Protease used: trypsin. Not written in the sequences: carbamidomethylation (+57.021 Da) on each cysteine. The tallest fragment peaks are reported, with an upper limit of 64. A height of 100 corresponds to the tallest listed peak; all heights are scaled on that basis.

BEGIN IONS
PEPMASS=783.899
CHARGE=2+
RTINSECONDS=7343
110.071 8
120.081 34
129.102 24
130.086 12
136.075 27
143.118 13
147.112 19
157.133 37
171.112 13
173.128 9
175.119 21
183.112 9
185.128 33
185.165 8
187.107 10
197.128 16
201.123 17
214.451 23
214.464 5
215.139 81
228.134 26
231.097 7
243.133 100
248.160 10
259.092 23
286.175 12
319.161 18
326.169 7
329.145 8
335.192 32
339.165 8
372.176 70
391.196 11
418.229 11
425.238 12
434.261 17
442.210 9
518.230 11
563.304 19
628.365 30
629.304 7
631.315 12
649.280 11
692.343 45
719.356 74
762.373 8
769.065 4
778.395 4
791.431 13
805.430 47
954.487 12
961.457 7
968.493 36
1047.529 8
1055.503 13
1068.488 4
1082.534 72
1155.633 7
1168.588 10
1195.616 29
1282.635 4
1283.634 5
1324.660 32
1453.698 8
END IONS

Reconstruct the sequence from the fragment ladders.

The precursor appears at m/z 783.899 with charge 2+; its neutral mass is 1565.783 Da.

y series, C-terminal residue first, counted from water plus a proton (19.018):
y1 147.112: +128.094 = K
y2 248.160: +101.048 = T
y3 335.192: +87.032 = S
y4 434.261: +99.069 = V
y5 563.304: +129.043 = E
y6 692.343: +129.039 = E
y7 805.430: +113.087 = L/I
y8 968.493: +163.063 = Y
y9 1082.534: +114.041 = N
y10 1195.616: +113.082 = L/I
y11 1324.660: +129.044 = E
y12 1453.698: +129.038 = E
Mass difference, last y ion to MH+: 113.09 = L/I

From the N-terminus, the b series, with one proton (1.007) as its origin:
b2 243.133: +242.126 = possibly E + L/I, or K + N (order not shown)
b3 372.176: +129.043 = E
b? 762.373: +390.197 = a gap that this step does not resolve

The matched peptide reads IEEINYIEEVSTK and has a calculated mass of 1565.782 Da. Note that the steps do not separate L from I.

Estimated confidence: 99%
Annotated peaks:
- 147.112: y1 +K
- 248.160: y2 +T
- 335.192: y3 +S
- 434.261: y4 +V
- 563.304: y5 +E
- 692.343: y6 +E
- 805.430: y7 +I
- 968.493: y8 +Y
- 1082.534: y9 +N
- 1195.616: y10 +I
- 1324.660: y11 +E
- 1453.698: y12 +E
- 243.133: b2 +IE
- 372.176: b3 +E
- 762.373: b6 +INY
- 129.102: y1-H2O
- 130.086: y1-NH3
- 215.139: a2
- 187.107: internal VS
- 228.134: internal IN
- 231.097: internal EE-CO
- 259.092: internal EE
- 391.196: internal INY
- 136.075: imm(Y)